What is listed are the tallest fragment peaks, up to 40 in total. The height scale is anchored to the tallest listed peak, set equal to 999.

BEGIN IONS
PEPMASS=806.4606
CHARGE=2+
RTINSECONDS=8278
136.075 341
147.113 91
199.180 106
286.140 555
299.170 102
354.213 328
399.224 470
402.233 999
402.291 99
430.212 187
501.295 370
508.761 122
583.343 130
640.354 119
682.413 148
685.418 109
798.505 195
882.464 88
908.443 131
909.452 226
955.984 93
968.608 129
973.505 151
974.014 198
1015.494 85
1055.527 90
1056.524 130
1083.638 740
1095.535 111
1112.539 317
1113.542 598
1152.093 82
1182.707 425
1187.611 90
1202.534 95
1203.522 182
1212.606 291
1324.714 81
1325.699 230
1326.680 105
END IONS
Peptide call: AGLGMVN[Deamidated]GILALVPSAK - confident
Modifications: deamidation on N7
Formula: C72H126N18O21S
Mass error: +0.1 ppm
Explained intensity: 49%
Cleavages seen: 9 of 16
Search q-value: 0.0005
Assigned peaks: 147.113 [y1], 402.233 [y4], 501.295 [y5], 685.418 [y7], 798.505 [y8], 968.608 [y10], 1083.638 [y11], 1182.707 [y12], 299.170 [b4], 430.212 [b5], 583.343 [y12-NH3 2+], 286.140 [N[Deamidated]GI internal], 399.224 [N[Deamidated]GIL internal]

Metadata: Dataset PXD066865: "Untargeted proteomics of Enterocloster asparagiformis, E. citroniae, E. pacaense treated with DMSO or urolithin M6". Protease used: trypsin. Note that the instrument was Orbitrap Fusion.